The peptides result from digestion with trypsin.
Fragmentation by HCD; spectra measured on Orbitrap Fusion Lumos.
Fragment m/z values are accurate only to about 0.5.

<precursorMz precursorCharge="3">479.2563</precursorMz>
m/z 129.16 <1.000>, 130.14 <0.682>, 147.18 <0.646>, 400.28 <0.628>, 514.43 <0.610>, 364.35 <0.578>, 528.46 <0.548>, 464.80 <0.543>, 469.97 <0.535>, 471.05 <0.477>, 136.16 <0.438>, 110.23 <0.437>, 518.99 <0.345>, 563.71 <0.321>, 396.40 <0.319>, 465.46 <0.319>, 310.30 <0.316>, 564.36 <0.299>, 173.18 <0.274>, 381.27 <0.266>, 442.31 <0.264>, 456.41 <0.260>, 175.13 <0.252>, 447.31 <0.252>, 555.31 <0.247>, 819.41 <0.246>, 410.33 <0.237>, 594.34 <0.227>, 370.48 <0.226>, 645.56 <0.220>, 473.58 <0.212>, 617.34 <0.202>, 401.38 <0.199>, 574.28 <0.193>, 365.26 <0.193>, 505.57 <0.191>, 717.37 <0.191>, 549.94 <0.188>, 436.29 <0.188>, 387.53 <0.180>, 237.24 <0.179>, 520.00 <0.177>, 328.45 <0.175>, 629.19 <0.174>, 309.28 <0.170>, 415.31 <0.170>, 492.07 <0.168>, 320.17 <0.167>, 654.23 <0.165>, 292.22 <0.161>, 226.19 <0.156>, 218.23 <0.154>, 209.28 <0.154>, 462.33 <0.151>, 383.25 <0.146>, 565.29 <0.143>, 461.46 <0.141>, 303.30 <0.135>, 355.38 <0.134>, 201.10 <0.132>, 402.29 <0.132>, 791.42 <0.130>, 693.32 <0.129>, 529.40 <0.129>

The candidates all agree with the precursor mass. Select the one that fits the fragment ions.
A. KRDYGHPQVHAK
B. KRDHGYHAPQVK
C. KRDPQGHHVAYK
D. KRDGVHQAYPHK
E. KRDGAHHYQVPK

Option C.

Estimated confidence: 99%
Fragment assignments: 147.18 y_1, 310.30 y_2, 381.27 y_3, 617.34 y_5, 518.99 y_9²⁺, 400.28 b_3, 819.41 b_7, 410.33 b_7²⁺, 528.46 b_9²⁺, 563.71 b_10²⁺, 129.16 y_1-H2O, 292.22 y_2-H2O, 462.33 y_4-H2O, 383.25 b_3-NH3, 469.97 b_8-H2O²⁺ or y_8²⁺, 645.56 b_11²⁺ or y_11-H2O²⁺, 473.58 parent-H2O³⁺, 110.23 imm(H), 136.16 imm(Y), 401.38 b_3+i